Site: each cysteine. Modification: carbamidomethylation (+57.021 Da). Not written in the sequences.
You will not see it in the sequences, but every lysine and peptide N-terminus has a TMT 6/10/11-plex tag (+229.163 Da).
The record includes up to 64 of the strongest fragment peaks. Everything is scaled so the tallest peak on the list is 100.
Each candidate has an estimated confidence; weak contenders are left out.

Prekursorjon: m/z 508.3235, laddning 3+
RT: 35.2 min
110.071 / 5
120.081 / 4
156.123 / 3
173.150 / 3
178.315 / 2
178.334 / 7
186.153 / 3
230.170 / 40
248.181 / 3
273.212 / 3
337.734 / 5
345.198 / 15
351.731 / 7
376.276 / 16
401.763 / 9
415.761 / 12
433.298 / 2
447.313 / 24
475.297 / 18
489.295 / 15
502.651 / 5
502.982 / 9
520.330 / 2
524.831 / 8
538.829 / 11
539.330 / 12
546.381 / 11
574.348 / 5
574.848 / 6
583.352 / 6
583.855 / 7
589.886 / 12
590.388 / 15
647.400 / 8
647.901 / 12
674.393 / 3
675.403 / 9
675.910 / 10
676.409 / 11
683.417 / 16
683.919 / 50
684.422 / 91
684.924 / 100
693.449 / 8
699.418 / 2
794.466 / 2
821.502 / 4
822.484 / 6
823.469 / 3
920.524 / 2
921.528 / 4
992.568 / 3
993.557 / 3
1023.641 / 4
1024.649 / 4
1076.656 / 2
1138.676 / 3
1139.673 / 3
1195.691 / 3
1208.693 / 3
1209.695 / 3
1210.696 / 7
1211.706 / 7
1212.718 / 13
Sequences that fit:
* DKQFVAK [high]
Mods: only the fixed ones
Calculated mass: 1521.9487 Da
Error: -0.1 ppm
Explained intensity: 32%
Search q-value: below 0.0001
Source protein: Staphylococcal nuclease domain-containing protein 1 (SND1, Q7KZF4)
Precursor neutral mass: 1521.949 Da
Annotated peaks: 230.170: whole tag | 447.313: y(2) | 376.276: y(1) | 345.198: b(1) | 489.295: b(4)^2 | 590.388: y(6)^2 13C | 539.330: b(5)^2 13C | 589.886: y(6)^2 | 415.761: b(3)^2 | 538.829: b(5)^2 | 546.381: y(3) | 693.449: y(4) | 351.731: b(2)^2 | 574.848: b(6)^2 13C | 574.348: b(6)^2 | 502.651: prec-NH3^3 | 821.502: y(5) | 120.081: Imm-F | 1076.656: b(5)

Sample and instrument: The specimen is from Homo sapiens. Recorded for this sample: material: cultured cells. The proteins were cleaved with trypsin. Data were collected with HCD fragmentation on Orbitrap Fusion Lumos.